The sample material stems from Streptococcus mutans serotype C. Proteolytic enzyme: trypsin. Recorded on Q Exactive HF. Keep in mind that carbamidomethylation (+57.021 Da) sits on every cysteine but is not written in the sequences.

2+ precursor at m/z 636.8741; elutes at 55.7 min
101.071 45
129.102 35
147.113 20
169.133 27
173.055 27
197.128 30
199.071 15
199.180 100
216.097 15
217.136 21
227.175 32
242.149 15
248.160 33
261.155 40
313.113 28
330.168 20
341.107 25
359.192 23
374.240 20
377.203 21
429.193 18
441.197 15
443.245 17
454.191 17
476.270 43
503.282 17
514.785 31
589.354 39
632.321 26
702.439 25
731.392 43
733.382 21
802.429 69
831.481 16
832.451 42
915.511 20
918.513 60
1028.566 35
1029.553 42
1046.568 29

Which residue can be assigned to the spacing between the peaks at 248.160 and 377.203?
Spacing 129.043 -> glutamate (E), residue mass 129.043.

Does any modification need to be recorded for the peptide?
Negative.

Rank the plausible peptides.
LLQSEIIVETK
Confidence in the match: 99%
Alternatives: none

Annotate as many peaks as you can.
101.071 is immonium Q, 129.102 is y1-H2O, 147.113 is y1, 199.180 is a2, 216.097 is int. QS, 227.175 is b2, 242.149 is int. LQ, 248.160 is y2, 330.168 is int. SEI, 359.192 is y3-H2O, 377.203 is y3, 476.270 is y4, 514.785 is y9-H2O++, 589.354 is y5, 702.439 is y6, 831.481 is y7, 918.513 is y8, 1028.566 is y9-H2O, 1029.553 is y9-NH3, 1046.568 is y9

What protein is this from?
SPFH domain-containing protein (IGS65_006640, A0AAX1K0Y4), residues 66 to 76.